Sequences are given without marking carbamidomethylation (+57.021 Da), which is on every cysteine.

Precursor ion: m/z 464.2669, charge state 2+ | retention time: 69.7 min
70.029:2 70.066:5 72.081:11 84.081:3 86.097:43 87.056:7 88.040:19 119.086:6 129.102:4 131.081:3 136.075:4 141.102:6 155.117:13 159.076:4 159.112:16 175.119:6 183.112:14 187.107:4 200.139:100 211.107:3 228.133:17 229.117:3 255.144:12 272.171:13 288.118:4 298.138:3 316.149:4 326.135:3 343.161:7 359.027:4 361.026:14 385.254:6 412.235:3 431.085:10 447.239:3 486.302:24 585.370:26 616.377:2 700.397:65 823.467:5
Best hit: NIDVTIPR
How sure: 99%
Competing matches: nothing close
Modifications: none
Monoisotopic mass: 926.5185 Da
Error: +0.8 ppm
Share of listed intensity explained: 75%
Bond coverage: 6 of 7
Species: Bacillus atrophaeus
Measured neutral mass: 926.519 Da
Peaks accounted for:
70.066 → immonium P
72.081 → immonium V
86.097 → immonium L/I
87.056 → a1
88.040 → immonium D
175.119 → y1
200.139 → a2
211.107 → b2-NH3
228.133 → b2
229.117 → int ID
255.144 → y2-NH3
272.171 → y2
298.138 → int DVT-H2O
316.149 → int DVT
326.135 → b3-NH3
343.161 → b3
385.254 → y3
486.302 → y4
585.370 → y5
700.397 → y6

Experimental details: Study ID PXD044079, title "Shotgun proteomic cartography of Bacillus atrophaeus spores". Organism: Bacillus atrophaeus ATCC 9372. Sample conditions: strain: ATCC 9372; material: spores; extract: SDS-PAGE single band, trypsin digest. Proteins were subjected to digestion with trypsin. MS/MS acquired on Q Exactive HF.